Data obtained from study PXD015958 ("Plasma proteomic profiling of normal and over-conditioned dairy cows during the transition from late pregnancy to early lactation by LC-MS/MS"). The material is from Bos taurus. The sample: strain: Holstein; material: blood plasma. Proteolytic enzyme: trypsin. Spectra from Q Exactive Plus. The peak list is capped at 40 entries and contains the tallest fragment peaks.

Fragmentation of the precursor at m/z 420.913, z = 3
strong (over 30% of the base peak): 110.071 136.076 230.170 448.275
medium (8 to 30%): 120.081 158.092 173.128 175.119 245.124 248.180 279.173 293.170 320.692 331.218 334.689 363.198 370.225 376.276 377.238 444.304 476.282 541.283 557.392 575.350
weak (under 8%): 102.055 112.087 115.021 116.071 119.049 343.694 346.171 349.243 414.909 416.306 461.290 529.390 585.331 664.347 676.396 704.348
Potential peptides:
#1 (+229.16)-FAHTVITSR (99%)
Modified residues: a TMT 6/10/11-plex tag on the N-terminus | Formula: C54[13C]4H94N15[15N]O15 | Monoisotopic mass: 1259.7189 Da | Taxon: Bos taurus
Peak identities:
m/z 175.119: y1
m/z 363.198: y3
m/z 476.282: y4
m/z 575.350: y5
m/z 676.396: y6
m/z 377.238: b1
m/z 448.275: b2
m/z 585.331: b3
m/z 293.170: b3^2+
m/z 343.694: b4^2+
m/z 158.092: y1-NH3
m/z 245.124: y2-NH3
m/z 346.171: y3-NH3
m/z 279.173: y5-H2O^2+
m/z 334.689: b4-H2O^2+
m/z 349.243: a1
m/z 414.909: prec-H2O^3+
m/z 110.071: H immonium
m/z 112.087: R-NH3 immonium
m/z 120.081: F immonium
m/z 230.170: cleaved tag